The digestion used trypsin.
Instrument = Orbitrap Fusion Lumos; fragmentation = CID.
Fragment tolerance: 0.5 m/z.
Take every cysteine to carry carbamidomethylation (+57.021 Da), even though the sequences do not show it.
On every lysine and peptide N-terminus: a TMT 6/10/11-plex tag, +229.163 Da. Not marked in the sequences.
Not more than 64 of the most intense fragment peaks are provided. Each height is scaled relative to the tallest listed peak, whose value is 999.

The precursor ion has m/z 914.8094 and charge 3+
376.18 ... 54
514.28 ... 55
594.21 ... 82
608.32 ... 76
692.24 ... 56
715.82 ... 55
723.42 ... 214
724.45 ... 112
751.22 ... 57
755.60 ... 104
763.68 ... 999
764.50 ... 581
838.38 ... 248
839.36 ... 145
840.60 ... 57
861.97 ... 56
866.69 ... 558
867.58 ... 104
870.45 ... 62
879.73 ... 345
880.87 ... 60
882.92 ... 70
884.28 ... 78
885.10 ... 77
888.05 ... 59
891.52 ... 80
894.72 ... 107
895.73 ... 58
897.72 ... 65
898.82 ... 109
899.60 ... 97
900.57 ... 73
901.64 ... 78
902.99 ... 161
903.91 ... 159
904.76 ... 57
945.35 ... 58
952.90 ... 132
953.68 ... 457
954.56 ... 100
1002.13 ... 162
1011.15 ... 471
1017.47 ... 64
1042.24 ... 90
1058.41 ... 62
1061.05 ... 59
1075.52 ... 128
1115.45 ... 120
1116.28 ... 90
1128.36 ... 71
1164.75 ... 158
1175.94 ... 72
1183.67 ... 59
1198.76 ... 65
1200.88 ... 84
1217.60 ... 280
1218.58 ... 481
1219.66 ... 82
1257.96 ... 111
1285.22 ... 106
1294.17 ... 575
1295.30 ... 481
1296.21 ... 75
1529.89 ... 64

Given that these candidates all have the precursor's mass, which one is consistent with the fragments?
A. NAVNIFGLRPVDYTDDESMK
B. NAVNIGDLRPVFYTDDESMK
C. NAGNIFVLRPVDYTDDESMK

A, which is NAVNIFGLRPVDYTDDESMK.

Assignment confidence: almost certain, 99%
Peaks accounted for: 376.18: y1 | 514.28: b3 | 594.21: y3 or y13-H2O(3+) | 723.42: y4 | 763.68: b12(2+) | 838.38: y5 | 839.36: y5 iso1 | 870.45: b6-H2O | 952.90: b15(2+) | 1075.52: b17(2+) | 1115.45: y17(2+) | 1164.75: y18(2+) | 1217.60: y8